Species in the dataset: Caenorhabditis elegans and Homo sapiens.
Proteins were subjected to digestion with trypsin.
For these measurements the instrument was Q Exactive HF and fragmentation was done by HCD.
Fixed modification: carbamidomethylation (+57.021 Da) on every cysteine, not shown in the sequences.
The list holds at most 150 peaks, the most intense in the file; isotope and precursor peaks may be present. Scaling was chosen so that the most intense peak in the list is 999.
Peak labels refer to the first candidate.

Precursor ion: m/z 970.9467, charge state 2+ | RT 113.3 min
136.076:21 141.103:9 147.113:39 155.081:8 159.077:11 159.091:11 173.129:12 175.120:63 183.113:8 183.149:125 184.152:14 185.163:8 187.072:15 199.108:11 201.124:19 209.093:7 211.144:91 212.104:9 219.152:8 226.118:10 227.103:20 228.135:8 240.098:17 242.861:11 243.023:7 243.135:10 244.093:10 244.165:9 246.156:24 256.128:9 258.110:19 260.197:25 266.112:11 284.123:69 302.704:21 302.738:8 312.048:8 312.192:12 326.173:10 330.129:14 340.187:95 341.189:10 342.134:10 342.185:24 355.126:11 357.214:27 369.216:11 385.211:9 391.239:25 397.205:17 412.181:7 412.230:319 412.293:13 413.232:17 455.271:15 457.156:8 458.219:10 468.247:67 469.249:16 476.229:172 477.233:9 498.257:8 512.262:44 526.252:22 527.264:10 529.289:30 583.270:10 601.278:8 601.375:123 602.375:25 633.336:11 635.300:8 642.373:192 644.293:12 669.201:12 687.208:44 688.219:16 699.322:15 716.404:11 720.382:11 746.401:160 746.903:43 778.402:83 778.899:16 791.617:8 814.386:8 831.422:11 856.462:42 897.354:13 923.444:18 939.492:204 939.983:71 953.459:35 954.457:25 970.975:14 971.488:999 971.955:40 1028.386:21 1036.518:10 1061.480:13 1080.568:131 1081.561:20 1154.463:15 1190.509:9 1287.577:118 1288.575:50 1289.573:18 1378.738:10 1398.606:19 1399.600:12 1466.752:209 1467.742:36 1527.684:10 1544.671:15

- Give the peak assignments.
  147.113 (y1 +K); 260.197 (y2 +I); 391.239 (y3 +M); 601.375 (y5 +PI); 716.404 (y6 +D); 831.422 (y7 +D); 1061.480 (y9 +DD); 1190.509 (y10 +E); 1287.577 (y11 +P); 644.293 (y11(2+)); 1544.671 (y13 +EQ); 187.072 (b2 +DA); 284.123 (b3 +P); 397.205 (b4 +I); 526.252 (b5 +E); 1398.606 (y12-NH3); 699.322 (y12-H2O(2+)); 266.112 (b3-H2O); 159.077 (a2); 256.128 (a3); 369.216 (a4); 498.257 (a5); 602.375 (y5+i); 1288.575 (y11+i); 1289.573 (y11+2i); 1399.600 (y12-NH3+i)

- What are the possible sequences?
  DAPIEQPEDDDDPIMIK (high)

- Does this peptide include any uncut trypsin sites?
  Missed cleavages: none.